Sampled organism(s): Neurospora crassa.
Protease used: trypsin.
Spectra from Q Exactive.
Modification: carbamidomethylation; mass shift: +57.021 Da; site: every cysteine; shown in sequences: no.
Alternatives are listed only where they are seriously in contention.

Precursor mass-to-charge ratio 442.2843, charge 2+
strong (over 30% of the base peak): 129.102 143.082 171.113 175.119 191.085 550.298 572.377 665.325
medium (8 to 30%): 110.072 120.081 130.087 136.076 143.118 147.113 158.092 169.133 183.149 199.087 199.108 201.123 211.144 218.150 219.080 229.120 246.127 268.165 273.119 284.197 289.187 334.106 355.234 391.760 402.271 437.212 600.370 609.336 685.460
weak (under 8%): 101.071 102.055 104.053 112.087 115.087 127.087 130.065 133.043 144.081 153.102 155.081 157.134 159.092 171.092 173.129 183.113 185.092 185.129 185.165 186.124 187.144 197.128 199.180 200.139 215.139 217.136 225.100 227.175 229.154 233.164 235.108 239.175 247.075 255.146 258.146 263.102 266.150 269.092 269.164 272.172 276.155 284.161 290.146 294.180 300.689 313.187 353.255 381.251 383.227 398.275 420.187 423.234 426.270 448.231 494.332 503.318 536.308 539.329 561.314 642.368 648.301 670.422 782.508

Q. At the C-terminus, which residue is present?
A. Lysine [K].

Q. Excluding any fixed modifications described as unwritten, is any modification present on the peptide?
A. No, nothing to report.

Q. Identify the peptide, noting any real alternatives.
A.
- TPLGILAAK [0.99]

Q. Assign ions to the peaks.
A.
147.113 → y(1) +K
218.150 → y(2) +A
289.187 → y(3) +A
402.271 → y(4) +L
572.377 → y(6) +GI
685.460 → y(7) +L
782.508 → y(8) +P
391.760 → y(8)++
199.108 → b(2) +TP
129.102 → y(1)-H2O
130.087 → y(1)-NH3
200.139 → y(2)-H2O
201.123 → y(2)-NH3
294.180 → b(3)-H2O
171.113 → a(2)
284.197 → a(3)
268.165 → internal PLG
355.234 → internal GILA
381.251 → internal PLGI
494.332 → internal PLGIL

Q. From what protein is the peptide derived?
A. RNA processing factor 1 (NCU00404, Q7RYQ6), residues 309 to 317.

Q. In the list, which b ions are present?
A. b2.

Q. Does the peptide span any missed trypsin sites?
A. None were missed.

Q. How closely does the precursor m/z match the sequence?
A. The expected m/z is 442.2842, making the error +0.2 ppm.